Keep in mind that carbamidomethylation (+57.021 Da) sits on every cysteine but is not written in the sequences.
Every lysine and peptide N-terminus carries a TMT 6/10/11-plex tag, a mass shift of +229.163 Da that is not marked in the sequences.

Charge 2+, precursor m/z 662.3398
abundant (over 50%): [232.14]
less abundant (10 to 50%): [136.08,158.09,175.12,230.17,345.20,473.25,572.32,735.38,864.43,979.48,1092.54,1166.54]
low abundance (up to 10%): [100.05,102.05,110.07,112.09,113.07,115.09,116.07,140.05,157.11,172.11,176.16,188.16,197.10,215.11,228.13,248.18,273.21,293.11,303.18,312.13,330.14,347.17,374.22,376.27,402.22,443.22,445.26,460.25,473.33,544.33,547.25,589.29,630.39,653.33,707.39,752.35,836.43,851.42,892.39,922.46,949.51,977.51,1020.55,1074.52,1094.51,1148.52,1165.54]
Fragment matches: 175.12 [y1 +R]; 232.14 [y2 +G]; 347.17 [y3 +D]; 460.25 [y4 +L]; 589.29 [y5 +E]; 752.35 [y6 +Y]; 851.42 [y7 +V]; 922.46 [y8 +A]; 979.48 [y9 +G]; 345.20 [b1 +D]; 402.22 [b2 +G]; 473.25 [b3 +A]; 572.32 [b4 +V]; 735.38 [b5 +Y]; 864.43 [b6 +E]; 977.51 [b7 +L]; 1092.54 [b8 +D]; 157.11 [y1-H2O]; 158.09 [y1-NH3]; 215.11 [y2-NH3]; 330.14 [y3-NH3]; 443.22 [y4-NH3]; 1074.52 [b8-H2O]; 374.22 [a2]; 445.26 [a3]; 544.33 [a4]; 707.39 [a5]; 836.43 [a6]; 949.51 [a7]; 653.33 [parent-H2O++]; 228.13 [GAV internal]; 293.11 [YE internal]; 102.05 [E immonium]; 112.09 [R-NH3 immonium]; 136.08 [Y immonium]; 230.17 [whole tag]
What it could be:
1. DGAVYELDGR: 99%
Modifications: only the fixed ones
Monoisotopic mass: 1322.6669 Da
Error: -1.4 ppm
Bonds covered: 9 of 9
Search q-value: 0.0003
Protein's organism: Nematostella vectensis
Observed mass: 1322.665 Da

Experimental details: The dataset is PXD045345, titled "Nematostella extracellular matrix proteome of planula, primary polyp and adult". The sample analysed here came from Nematostella vectensis. The sample: material: decellularized mesoglea (extracellular matrix). Protease for the digest: trypsin. Instrument | Q Exactive.